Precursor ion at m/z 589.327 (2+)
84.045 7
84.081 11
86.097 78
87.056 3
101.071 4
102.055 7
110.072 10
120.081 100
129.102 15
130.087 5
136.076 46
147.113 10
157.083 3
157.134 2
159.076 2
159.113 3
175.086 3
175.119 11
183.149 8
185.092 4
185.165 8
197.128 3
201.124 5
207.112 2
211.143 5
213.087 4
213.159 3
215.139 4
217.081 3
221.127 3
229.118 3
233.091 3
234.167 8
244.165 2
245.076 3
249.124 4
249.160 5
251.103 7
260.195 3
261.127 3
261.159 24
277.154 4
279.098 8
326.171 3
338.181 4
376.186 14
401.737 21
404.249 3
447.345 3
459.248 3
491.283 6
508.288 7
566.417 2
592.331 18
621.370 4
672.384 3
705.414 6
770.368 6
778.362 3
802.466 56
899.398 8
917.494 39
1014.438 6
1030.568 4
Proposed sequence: FLDPITSSGIK
Confidence: confident
Modified residues: none | Elemental formula: C54H88N12O17 | Cleavages seen: 9 of 10 | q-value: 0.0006 | From protein: Lysophosphatidylserine lipase ABHD12 (ABHD12, Q8N2K0) | Taxon: Homo sapiens | Termini: one end was not made by the enzyme | Order not fixed by the main ion series: S8-G9
Fragment assignments: 84.081 is imm. K-17, 86.097 is imm. L/I, 120.081 is imm. F, 129.102 is y(1)-18, 130.087 is y(1)-17, 147.113 is y(1), 183.149 is int(PI-28), 185.092 is int(DP-28), 197.128 is int(IT-18), 201.124 is int(LD-28), 211.143 is int(PI), 213.087 is int(DP), 215.139 is int(IT), 229.118 is int(LD), 260.195 is y(2), 261.159 is b(2), 326.171 is int(LDP), 376.186 is b(3), 401.737 is y(8)^2, 404.249 is y(4), 459.248 is y(9)^2, 491.283 is y(5), 592.331 is y(6), 705.414 is y(7), 802.466 is y(8), 917.494 is y(9), 1030.568 is y(10)

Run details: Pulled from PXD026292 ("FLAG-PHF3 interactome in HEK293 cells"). The biological material was derived from Homo sapiens. Sample details: strain: HEK293T; material: cells (anti-FLAG immunoprecipitate); treatment: empty vector control; time: 48 h after transfection; extract: glycine eluate, trypsin digest. Digest: trypsin. Precursors were fragmented using HCD; instrument: Q Exactive.